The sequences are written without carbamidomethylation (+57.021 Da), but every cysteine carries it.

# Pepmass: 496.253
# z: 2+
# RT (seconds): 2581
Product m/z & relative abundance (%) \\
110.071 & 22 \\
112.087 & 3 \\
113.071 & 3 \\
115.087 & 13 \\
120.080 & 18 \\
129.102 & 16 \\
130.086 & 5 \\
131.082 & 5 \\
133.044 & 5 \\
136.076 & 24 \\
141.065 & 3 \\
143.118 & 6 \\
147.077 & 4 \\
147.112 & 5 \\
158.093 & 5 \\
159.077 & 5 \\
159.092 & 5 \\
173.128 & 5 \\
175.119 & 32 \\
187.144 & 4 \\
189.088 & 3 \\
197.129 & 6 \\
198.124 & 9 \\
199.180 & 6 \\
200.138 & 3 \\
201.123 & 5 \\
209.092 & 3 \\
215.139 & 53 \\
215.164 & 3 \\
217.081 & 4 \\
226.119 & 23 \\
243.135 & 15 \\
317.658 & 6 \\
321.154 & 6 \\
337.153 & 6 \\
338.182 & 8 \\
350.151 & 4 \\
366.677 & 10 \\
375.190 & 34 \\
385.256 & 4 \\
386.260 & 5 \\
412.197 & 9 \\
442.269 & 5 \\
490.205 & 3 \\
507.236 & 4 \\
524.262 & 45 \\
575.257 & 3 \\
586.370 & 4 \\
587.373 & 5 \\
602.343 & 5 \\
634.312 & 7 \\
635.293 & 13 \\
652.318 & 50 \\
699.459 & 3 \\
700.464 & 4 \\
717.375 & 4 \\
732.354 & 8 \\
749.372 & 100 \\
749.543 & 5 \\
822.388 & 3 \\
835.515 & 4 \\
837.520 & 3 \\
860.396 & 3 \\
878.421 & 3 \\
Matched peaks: 175.119 y1 +R, 338.182 y2 +Y, 524.262 y3 +W, 652.318 y4 +Q, 749.372 y5 +P, 375.190 y5++, 878.421 y6 +E, 243.135 b2 +LE, 158.093 y1-NH3, 321.154 y2-NH3, 507.236 y3-NH3, 634.312 y4-H2O, 635.293 y4-NH3, 366.677 y5-NH3++, 860.396 y6-H2O, 215.139 a2, 198.124 int PQ-CO, 226.119 int PQ, 350.151 int WY, 412.197 int PQW, 575.257 int PQWY, 112.087 Imm-R-NH3, 136.076 Imm-Y, 159.092 Imm-W
Match: LEPQWYR, confident
Modified residues: none
Calculated monoisotopic mass: 990.4923 Da
Explained intensity: 67%
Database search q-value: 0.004
Protein's organism: Homo sapiens
Residues the ladder does not order: none

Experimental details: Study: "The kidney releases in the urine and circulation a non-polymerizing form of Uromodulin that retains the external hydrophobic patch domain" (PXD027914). Sample species: Homo sapiens. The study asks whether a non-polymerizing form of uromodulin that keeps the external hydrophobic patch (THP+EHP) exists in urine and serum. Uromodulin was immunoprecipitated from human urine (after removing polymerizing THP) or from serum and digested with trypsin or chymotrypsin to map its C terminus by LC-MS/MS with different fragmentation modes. Recorded for this sample: material: urine; method: Orbitrap Exploris 480, FAIMS 3 compensation voltages, 180 min gradient. The enzyme used for digestion was trypsin. These are HCD spectra.